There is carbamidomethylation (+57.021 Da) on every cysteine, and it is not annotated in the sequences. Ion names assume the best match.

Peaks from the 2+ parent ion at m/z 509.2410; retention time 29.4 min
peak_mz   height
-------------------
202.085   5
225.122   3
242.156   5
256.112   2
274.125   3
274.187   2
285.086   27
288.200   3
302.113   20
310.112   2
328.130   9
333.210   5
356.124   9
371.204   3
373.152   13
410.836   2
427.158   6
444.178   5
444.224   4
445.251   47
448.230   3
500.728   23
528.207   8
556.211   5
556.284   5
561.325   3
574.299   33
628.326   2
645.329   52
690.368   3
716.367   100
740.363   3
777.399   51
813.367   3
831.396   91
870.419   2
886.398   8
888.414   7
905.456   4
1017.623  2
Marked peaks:
716.367  y7
831.396  y8
645.329  y6
445.251  y4
574.299  y5
500.728  prec-NH3++
302.113  b2
373.152  b3
556.284  y5-H2O
371.204  y3-NH3
274.187  y2
Matches:
* WDAAEGNVR [confident]
Mods: none; Formula: C43H64N14O15; Error: -0.1 ppm; Share of listed intensity explained: 67%; Bond coverage: 6 of 8; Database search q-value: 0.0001; Precursor neutral mass: 1016.467 Da; Order not fixed by the main ion series: G6-N7, V8-R9

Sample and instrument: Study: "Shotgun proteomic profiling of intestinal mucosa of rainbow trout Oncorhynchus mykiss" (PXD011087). The sample comes from Oncorhynchus mykiss. Sample details: material: posterior intestinal mucosa; treatment: mock exposure (sterile tryptic soya broth); time: 3 days post exposure; extract: FASP tryptic digest. The proteins underwent trypsin digestion. The peptides were measured on TripleTOF 5600.